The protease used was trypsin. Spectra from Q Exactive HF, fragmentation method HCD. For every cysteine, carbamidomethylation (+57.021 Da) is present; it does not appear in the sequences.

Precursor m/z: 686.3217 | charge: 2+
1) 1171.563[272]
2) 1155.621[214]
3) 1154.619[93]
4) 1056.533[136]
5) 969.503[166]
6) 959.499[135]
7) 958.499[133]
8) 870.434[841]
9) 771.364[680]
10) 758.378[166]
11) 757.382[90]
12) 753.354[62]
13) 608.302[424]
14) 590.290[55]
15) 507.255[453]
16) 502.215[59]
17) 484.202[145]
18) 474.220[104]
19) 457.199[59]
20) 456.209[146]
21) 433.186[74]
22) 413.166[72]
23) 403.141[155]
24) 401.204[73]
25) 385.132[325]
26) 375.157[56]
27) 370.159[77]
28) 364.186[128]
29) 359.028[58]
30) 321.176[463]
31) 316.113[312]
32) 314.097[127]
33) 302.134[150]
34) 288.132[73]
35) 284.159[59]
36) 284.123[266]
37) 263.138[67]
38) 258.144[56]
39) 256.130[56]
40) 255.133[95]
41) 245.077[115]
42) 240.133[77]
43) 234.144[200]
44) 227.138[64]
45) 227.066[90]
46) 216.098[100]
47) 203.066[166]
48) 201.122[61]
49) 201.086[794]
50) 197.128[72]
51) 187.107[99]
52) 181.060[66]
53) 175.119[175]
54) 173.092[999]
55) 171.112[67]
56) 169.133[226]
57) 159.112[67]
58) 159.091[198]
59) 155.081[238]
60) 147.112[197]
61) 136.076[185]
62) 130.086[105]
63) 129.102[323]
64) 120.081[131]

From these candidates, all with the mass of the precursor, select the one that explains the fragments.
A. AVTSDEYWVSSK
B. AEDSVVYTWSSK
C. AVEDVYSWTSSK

B: AEDSVVYTWSSK. b and y ions with a match: 5 for A, 14 for B and 5 for C.

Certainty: 99%
Interpreted peaks: 129.10: y(1)-H2O+ | 130.09: y(1)-NH3+ | 136.08: Y immonium | 147.11: y(1)+ | 159.09: W immonium | 159.11: internal-SV-CO | 173.09: a(2)+ | 187.11: internal-SV | 201.09: b(2)+ | 203.07: internal-DS | 227.07: internal-ED-H2O | 234.14: y(2)+ | 245.08: internal-ED | 263.14: internal-VY | 284.12: internal-DSV-H2O | 288.13: internal-TW | 302.13: internal-DSV | 316.11: b(3)+ | 321.18: y(3)+ | 364.19: internal-VYT | 385.13: b(4)-H2O+ | 401.20: internal-DSVV | 403.14: b(4)+ | 474.22: a(5)+ | 484.20: b(5)-H2O+ | 502.22: b(5)+ | 507.26: y(4)+ | 590.29: y(5)-H2O+ | 608.30: y(5)+ | 753.35: y(6)-H2O+ | 771.36: y(6)+ | 870.43: y(7)+ | 969.50: y(8)+ | 1056.53: y(9)+ | 1171.56: y(10)+